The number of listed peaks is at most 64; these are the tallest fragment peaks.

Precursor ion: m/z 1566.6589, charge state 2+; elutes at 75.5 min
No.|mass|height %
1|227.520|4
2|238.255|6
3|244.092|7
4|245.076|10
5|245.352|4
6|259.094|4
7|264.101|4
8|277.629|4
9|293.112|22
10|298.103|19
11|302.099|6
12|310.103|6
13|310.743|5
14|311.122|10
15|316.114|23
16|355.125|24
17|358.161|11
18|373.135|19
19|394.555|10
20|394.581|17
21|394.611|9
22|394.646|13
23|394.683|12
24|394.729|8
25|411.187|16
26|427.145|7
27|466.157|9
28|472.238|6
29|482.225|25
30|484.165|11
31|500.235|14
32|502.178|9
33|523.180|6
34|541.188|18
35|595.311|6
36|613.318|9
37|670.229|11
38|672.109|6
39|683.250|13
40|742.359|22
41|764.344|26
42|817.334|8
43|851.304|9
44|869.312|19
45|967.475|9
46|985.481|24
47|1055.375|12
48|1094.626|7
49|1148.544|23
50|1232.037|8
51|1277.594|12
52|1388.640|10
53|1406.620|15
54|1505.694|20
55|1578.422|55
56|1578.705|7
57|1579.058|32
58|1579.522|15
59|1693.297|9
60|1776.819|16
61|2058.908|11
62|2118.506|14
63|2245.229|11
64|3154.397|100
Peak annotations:
m/z 244.092: int. GEG
m/z 245.076: b2
m/z 293.112: y2-H2O
m/z 298.103: int. EGE-H2O
m/z 302.099: int. DGE
m/z 311.122: y2
m/z 316.114: int. EGE
m/z 358.161: b3
m/z 373.135: int. GEGE
m/z 411.187: b4-H2O
m/z 472.238: a5
m/z 482.225: b5-H2O
m/z 500.235: b5
m/z 595.311: b6-H2O
m/z 613.318: b6
m/z 683.250: y6
m/z 742.359: b7
m/z 851.304: y8-H2O
m/z 869.312: y8
m/z 967.475: b9-H2O
m/z 985.481: b9
m/z 1055.375: y10
m/z 1148.544: b10
m/z 1277.594: b11
m/z 1406.620: b12
m/z 1505.694: b13
m/z 1776.819: b16
Proposed sequence: EDLAALEKDYEEVGVDSVDGEGEGEGEEY
Probability correct: 0.99
Mods: none
Theoretical neutral mass: 3131.3102 Da
Precursor mass error: -2.2 ppm
Explained intensity: 44%
Backbone bonds with an ion: 15 of 28
Precursor neutral mass: 3131.303 Da
Order not fixed by the main ion series: E1-D2, K8-D9, G14-D16, S17-D19, G20-E21, G22-E23, G24-E27, E28-Y29

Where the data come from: Biological source: Schistosoma mansoni. Sample details: material: esophageal fragment of adult worm; time: adult, 45 days after mouse infection. Peptides were produced with trypsin as the protease. The experiment used Q Exactive HF as its mass spectrometer.